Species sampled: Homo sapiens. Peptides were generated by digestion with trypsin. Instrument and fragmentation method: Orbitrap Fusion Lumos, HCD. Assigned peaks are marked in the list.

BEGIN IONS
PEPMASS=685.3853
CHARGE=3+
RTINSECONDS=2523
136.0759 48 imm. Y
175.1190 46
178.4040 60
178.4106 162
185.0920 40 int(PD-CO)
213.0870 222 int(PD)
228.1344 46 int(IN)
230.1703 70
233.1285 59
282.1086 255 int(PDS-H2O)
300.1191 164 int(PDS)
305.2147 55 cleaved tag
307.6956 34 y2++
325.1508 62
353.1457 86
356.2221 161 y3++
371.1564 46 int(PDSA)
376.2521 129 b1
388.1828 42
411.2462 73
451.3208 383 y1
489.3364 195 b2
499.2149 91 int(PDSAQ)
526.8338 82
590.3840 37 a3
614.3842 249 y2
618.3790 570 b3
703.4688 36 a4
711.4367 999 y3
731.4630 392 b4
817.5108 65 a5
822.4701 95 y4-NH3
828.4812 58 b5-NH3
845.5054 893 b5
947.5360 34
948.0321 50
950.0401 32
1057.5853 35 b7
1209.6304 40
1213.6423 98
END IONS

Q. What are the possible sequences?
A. [TMTpro]-AIEINPDSAQPYK[TMTpro] - 0.99

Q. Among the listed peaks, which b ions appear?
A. b1, b2, b3, b4, b5 and b7.

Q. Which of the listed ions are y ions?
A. y1, y2 and y3.

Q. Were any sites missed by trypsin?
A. No missed sites.